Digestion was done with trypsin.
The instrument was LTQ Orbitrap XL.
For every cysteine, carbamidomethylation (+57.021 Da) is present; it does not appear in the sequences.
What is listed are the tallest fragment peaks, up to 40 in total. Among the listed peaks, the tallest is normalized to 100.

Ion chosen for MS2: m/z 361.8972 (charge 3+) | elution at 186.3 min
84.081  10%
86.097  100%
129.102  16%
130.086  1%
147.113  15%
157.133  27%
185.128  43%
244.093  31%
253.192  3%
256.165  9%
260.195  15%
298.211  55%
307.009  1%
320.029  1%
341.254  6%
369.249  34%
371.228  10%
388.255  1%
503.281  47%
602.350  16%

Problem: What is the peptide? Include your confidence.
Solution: ALLALVDQLK (firm)

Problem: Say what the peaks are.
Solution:
  86.097 imm. L/I
  298.211 b3
  503.281 y4
  185.128 b2
  369.249 b4
  244.093 int DQ
  157.133 a2
  602.350 y5
  129.102 y1-H2O
  260.195 y2
  147.113 y1
  371.228 y3-NH3
  84.081 imm. K-NH3
  341.254 a4
  130.086 y1-NH3
  388.255 y3

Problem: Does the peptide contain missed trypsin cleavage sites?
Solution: No missed sites.

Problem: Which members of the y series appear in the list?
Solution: y1, y2, y3, y4 and y5.